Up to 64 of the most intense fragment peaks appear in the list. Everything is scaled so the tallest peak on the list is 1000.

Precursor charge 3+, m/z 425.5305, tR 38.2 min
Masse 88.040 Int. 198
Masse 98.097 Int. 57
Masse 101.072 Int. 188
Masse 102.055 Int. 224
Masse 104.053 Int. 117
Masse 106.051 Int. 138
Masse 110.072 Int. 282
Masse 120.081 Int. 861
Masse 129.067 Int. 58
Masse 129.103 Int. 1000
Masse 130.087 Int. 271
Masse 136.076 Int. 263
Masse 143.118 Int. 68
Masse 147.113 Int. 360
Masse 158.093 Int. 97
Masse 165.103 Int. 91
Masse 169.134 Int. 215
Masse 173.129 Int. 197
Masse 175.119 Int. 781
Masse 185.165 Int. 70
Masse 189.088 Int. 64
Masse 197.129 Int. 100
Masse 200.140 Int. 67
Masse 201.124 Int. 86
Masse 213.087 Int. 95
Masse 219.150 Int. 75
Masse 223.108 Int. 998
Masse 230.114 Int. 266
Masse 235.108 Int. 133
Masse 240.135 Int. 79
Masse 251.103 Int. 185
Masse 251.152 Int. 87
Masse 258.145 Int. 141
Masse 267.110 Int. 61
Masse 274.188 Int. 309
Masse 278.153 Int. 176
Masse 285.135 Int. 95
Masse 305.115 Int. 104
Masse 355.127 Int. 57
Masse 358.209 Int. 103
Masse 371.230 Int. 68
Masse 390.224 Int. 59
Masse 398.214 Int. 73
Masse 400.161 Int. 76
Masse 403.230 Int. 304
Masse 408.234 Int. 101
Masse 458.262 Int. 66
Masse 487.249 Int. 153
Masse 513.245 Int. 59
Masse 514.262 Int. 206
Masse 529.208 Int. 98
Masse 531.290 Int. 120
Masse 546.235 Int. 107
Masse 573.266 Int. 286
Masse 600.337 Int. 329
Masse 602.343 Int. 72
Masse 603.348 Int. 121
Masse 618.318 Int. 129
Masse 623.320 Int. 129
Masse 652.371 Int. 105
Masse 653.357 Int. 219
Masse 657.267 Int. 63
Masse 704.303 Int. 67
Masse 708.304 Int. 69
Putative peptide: DFHEQSQEVR (confident)
Monoisotopic mass: 1273.5687 Da | Intensity explained: 34% | Cleavages seen: 7 of 9 | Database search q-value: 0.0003 | Residues whose order the peaks leave open: D1-H3
Interpreted peaks: 120.081 is F immonium, 175.119 is y1, 274.188 is y2, 403.230 is y3, 110.072 is H immonium, 102.055 is E immonium, 514.262 is y4-NH3, 88.040 is a1, 101.072 is Q immonium, 235.108 is a2, 618.318 is y5, 531.290 is y4, 529.208 is b4, 158.093 is y1-NH3, 400.161 is b3, 657.267 is b5

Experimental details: The sample comes from Arabidopsis thaliana. Recorded for this sample: material: seedlings; time: 8 days growth, 6 h biotin labelling; medium: liquid medium; extract: streptavidin-purified biotinylated proteins, on-bead trypsin digest. The sample was digested using trypsin. MS used: Q Exactive Plus.